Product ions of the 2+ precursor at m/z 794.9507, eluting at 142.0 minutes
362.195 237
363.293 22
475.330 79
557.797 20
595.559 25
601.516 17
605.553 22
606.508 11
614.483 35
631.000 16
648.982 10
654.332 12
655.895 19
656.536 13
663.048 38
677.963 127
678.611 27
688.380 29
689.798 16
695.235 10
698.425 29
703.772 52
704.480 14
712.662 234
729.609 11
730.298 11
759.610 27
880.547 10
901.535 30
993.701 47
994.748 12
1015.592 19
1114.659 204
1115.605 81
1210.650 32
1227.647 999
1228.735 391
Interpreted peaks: [(362.195, "y_3"), (901.535, "y_8"), (688.380, "b_6"), (557.797, "b_10^2"), (1227.647, "b_11"), (1210.650, "b_11-17"), (654.332, "b_12-17^2")]
Best hit: AYPRISVNNVLPVF
Confidence: low, 60%
Next best: other [low, 40%]

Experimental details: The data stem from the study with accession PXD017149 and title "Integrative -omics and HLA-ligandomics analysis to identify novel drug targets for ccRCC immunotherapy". The sample derives from Homo sapiens. Experimental condition: material: tumor tissue; clinical group: clear cell renal cell carcinoma; extract: HLA class II peptides (Tü39 and L243 immunoprecipitation). Protease: none. Mass spectrometer LTQ Orbitrap, fragmentation CID.